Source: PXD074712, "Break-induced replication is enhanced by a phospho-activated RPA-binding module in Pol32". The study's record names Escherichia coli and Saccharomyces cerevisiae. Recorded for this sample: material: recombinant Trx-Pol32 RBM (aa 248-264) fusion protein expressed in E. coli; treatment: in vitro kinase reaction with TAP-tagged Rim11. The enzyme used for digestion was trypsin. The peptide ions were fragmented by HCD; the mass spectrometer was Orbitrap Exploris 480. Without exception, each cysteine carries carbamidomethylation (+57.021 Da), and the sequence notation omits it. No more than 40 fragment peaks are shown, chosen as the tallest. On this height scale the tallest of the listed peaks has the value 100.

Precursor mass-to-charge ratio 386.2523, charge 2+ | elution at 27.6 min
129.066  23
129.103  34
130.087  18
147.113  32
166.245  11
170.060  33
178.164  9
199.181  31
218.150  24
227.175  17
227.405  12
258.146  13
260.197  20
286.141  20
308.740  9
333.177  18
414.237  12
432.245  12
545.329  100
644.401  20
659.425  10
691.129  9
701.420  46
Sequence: ILIVDAK
Est. probability: 99%
Alternative assignments: nothing close
Molecular formula: C36H66N8O10; Calculated mass: 770.4902 Da; Matched intensity: 59%; Source protein: Type IV methyl-directed restriction enzyme EcoKMcrBC (mcrC, P15006); Residues: 253-259; Species: Escherichia coli; Observed mass: 770.490 Da
Peak labels:
y1-H2O+ 129.103
y1-NH3+ 130.087
y1+ 147.113
a2+ 199.181
y2+ 218.150
b2+ 227.175
int(VDA) 286.141
y3+ 333.177
y4-H2O+ 414.237
y4+ 432.245
y5+ 545.329